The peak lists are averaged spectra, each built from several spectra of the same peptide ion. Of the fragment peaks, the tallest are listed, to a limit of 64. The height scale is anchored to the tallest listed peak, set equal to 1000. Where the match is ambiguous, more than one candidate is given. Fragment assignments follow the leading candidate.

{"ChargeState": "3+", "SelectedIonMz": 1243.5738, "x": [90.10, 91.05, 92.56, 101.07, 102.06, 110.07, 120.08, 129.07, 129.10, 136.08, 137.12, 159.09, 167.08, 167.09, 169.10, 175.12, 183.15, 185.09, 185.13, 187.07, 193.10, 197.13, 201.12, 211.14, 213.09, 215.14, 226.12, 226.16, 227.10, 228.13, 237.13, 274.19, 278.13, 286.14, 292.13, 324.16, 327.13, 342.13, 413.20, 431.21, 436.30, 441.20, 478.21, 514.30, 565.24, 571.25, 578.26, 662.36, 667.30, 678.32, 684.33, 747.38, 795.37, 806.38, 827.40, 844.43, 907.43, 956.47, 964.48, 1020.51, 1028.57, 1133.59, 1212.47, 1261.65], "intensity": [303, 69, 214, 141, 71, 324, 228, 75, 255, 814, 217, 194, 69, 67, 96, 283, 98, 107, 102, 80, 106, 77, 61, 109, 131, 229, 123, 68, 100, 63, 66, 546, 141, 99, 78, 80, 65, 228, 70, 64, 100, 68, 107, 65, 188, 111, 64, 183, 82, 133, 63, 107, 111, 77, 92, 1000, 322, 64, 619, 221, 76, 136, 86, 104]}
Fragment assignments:
m/z 175.12: y(1)
m/z 278.13: y(2)
m/z 478.21: y(4)
m/z 565.24: y(5)
m/z 678.32: y(6)
m/z 806.38: y(7)
m/z 907.43: y(8)
m/z 1020.51: y(9)
m/z 1133.59: y(10)
m/z 1261.65: y(11)
m/z 964.48: y(17)++
m/z 1212.47: b(10)
m/z 324.16: internal PPE
m/z 667.30: internal PPESQQ
m/z 101.07: Q immonium
m/z 102.06: E immonium
m/z 110.07: H immonium
m/z 136.08: Y immonium
m/z 159.09: W immonium
Top hit: WGEEENAHC(cam)VANYQLPPESQQQLLTQLSAECR (90%)
Modified residues: carbamidomethylation on C9 | Theoretical neutral mass: 3727.6995 Da | Matched intensity: 39% | Backbone bonds with an ion: 12 of 31 | Protein's organism: Escherichia coli

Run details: The sample originates from Escherichia coli. Fragmentation was done with HCD.